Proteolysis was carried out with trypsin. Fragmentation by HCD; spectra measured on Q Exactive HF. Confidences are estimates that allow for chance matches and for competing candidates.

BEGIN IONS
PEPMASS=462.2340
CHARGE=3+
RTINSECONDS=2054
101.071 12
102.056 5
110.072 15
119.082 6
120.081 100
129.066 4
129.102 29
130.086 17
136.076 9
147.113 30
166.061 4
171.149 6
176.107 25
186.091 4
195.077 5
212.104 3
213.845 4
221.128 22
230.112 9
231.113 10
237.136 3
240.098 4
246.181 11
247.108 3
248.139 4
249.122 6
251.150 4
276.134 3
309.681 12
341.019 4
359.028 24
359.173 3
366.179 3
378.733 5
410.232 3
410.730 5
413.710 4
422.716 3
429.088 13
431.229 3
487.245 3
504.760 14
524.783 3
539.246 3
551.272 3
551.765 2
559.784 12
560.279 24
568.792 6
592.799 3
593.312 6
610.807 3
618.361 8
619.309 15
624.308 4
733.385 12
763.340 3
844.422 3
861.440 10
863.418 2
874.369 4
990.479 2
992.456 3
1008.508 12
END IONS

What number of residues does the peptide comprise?
Length: 11 residues.

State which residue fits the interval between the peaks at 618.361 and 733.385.
The interval measures 115.024 and matches aspartate (D), residue mass 115.027.

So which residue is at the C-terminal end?
The residue is lysine (K).

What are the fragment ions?
147.113 y1
246.181 y2
618.361 y5
309.681 y5²⁺
733.385 y6
861.440 y7
431.229 y7²⁺
1008.508 y8
504.760 y8²⁺
568.792 y9²⁺
619.309 y10²⁺
249.122 b2
129.102 y1-H2O
130.086 y1-NH3
844.422 y7-NH3
422.716 y7-NH3²⁺
559.784 y9-H2O²⁺
560.279 y9-NH3²⁺
610.807 y10-NH3²⁺
231.113 b2-H2O
359.173 b3-H2O
992.456 b8-H2O
221.128 a2
212.104 int(TQ-H2O)
230.112 int(TQ)
248.139 int(QF-CO)
276.134 int(QF)
101.071 imm(Q)
102.056 imm(E)
120.081 imm(F)

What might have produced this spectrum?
{"FTQFQDSREVK": "99%"}

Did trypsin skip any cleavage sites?
No cut occurred after R8, so the count is 1.